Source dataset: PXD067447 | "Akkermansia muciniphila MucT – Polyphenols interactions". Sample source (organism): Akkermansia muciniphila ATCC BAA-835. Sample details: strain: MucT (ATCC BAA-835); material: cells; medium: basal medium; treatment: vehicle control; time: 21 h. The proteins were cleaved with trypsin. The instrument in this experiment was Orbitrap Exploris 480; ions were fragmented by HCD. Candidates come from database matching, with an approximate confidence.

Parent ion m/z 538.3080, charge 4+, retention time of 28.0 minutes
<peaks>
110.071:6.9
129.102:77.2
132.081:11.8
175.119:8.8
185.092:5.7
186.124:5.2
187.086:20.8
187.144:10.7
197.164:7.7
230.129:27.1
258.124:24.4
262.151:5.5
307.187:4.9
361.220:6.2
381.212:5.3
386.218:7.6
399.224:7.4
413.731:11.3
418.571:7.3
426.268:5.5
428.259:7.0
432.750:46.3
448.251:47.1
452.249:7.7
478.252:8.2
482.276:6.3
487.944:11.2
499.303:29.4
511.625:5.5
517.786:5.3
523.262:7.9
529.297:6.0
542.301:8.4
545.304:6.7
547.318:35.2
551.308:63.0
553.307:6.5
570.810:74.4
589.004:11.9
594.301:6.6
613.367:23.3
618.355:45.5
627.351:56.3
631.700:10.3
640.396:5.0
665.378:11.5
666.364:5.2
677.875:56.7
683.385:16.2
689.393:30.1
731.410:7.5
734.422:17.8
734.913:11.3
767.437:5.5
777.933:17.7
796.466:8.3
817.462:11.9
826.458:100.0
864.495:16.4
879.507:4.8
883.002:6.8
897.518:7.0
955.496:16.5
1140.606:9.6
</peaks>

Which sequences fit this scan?
1) AWKIPSLTLGKEHAAVSVSR, confident

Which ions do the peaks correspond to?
{"y1": 175.119, "y2": 262.151, "y3": 361.220, "y4": 448.251, "y5": 547.318, "y6": 618.355, "y7": 689.393, "y8": 826.458, "y8(2+)": 413.731, "y9": 955.496, "y9(2+)": 478.252, "y10(2+)": 542.301, "y11": 1140.606, "y11(2+)": 570.810, "y12(2+)": 627.351, "y12(3+)": 418.571, "y13(2+)": 677.875, "y13(3+)": 452.249, "y14(2+)": 734.422, "y15(2+)": 777.933, "y16(3+)": 551.308, "y17(2+)": 883.002, "y17(3+)": 589.004, "y18(3+)": 631.700, "b2": 258.124, "b3": 386.218, "b4": 499.303, "b6": 683.385, "b7": 796.466, "b8": 897.518, "b13(2+)": 731.410, "b13(3+)": 487.944, "b14(3+)": 511.625, "y16-18(2+)": 817.462, "b4-17": 482.276, "b6-18": 665.378, "b6-17": 666.364, "b8-18": 879.507, "a2": 230.129, "internal PS": 185.092, "internal GK": 186.124, "internal PSLT": 399.224, "internal KIPS": 426.268, "H immonium": 110.071}